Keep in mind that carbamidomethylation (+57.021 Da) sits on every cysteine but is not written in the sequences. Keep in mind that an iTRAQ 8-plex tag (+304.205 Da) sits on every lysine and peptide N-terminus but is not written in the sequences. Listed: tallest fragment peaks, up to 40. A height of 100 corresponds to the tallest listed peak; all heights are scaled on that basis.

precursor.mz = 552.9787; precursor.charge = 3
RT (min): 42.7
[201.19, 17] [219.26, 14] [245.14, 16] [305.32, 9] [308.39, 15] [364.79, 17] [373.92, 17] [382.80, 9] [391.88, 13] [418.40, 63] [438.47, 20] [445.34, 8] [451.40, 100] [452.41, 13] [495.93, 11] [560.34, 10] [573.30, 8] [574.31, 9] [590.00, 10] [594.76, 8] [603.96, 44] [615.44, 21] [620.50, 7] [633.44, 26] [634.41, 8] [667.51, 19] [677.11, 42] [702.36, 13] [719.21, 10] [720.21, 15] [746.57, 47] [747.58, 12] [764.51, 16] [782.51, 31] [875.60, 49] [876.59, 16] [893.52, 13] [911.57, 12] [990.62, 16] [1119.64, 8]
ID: IQSLEDESK (99%)
Formula: C57[13C]14H121N17[15N]2O25
Precursor mass error: -2.9 ppm
Matched intensity: 76%
Measured neutral mass: 1655.914 Da
Explained peaks:
y1	451.40
b1	418.40
b5	875.60
b4	746.57
b8^2	603.96
y4	782.51
b3	633.44
b3-18	615.44
b5^2	438.47
y3	667.51
b4^2	373.92
b4-18^2	364.79
b6	990.62
y4-18	764.51
b5 iso1	876.59
y5-18	893.52
y4^2	391.88
y1 iso1	452.41
y5	911.57
b4 iso1	747.58
b6^2	495.93
b7^2	560.34
y4-18^2	382.80
b7	1119.64
b3 iso1	634.41
y8^2	620.50

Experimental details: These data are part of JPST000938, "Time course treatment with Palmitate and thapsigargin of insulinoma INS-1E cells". The sample was obtained from Rattus rattus. Sample details: material: INS-1E insulinoma cells; strain: INS-1E. The enzyme used for digestion was trypsin. Mass spectrometer LTQ Orbitrap Velos, fragmentation CID. MS2 resolution: low (0.5 m/z tolerance).